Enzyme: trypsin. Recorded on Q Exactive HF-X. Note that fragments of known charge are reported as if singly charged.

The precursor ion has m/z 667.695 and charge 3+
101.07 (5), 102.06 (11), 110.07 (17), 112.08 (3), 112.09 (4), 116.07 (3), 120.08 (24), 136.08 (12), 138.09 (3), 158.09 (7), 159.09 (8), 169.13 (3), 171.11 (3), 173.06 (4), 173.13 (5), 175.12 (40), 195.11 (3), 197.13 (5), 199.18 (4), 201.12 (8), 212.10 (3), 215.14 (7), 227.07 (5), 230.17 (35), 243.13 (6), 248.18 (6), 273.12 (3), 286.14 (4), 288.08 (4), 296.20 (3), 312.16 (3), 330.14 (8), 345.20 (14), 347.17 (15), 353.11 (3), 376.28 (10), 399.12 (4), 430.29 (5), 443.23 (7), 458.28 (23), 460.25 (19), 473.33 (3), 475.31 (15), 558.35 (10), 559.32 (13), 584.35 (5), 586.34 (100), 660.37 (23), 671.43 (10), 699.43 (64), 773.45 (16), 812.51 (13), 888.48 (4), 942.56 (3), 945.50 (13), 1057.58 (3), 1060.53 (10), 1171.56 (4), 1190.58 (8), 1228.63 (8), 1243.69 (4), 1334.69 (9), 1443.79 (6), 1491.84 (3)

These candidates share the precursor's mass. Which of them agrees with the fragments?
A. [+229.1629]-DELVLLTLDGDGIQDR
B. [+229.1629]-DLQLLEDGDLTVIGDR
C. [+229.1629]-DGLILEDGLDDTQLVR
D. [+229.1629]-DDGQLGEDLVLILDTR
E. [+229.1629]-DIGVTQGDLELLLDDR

B

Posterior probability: 99%
Annotated peaks:
y1 +R: 175.12
y3 +GD: 347.17
y4 +I: 460.25
y5 +V: 559.32
y6 +T: 660.37
y7 +L: 773.45
y8 +D: 888.48
y9 +G: 945.50
y10 +D: 1060.53
b1 +[+229.1629]-D: 345.20
b2 +L: 458.28
b3 +Q: 586.34
b4 +L: 699.43
b5 +L: 812.51
b9: 1228.63
y1-NH3: 158.09
y2-NH3: 273.12
y3-NH3: 330.14
y4-NH3: 443.23
y11-H2O: 1171.56
a2: 430.29
a3: 558.35
a4: 671.43
internal IG: 171.11
internal DG: 173.06
internal TV-CO: 173.13
internal LT-H2O: 197.13
internal TV: 201.12
internal LT: 215.14
internal LE: 243.13
internal GDL: 286.14
internal DGD: 288.08
imm. Q: 101.07
imm. E: 102.06
imm. R-NH3: 112.09
cleaved tag: 230.17